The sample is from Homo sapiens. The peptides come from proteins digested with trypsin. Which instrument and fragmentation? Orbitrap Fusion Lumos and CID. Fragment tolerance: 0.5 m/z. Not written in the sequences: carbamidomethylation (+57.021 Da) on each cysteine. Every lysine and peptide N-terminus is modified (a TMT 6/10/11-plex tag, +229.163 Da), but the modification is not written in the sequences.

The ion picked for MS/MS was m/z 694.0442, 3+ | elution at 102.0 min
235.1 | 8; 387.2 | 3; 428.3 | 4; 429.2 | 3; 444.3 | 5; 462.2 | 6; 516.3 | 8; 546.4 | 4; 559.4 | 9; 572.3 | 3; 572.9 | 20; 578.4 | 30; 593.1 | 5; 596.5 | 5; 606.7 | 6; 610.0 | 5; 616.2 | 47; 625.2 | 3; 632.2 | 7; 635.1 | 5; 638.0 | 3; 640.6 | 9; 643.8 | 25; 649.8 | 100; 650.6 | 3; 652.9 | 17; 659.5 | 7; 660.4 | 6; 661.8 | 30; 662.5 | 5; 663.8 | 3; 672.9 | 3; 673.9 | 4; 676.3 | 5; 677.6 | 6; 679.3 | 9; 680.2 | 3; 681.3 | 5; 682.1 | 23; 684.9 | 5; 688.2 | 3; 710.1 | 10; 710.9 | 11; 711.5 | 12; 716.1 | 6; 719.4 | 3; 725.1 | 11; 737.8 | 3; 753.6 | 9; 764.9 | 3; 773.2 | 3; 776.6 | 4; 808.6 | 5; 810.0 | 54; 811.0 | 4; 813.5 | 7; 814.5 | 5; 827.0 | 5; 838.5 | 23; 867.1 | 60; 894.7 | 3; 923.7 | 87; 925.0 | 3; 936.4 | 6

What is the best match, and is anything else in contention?
HRPQVAIICGSGLGGLTD (prob. 0.99)

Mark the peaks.
649.8 b17^3, 923.7 b16^2, 867.1 b15^2, 810.0 b13^2, 616.2 b16^3, 578.4 b15^3, 643.8 b9-H2O^2 or b17-H2O^3, 838.5 b14^2, 652.9 b9^2, 725.1 b11^2, 753.6 b12^2, 559.4 b14^3, 516.3 b7^2, 235.1 y2, 632.2 y7, 936.4 y10, 462.2 y5, 387.2 y4-H2O, 719.4 y8

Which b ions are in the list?
b7, b9, b11, b12, b13, b14, b15, b16 and b17.

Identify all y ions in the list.
y2, y5, y7, y8 and y10.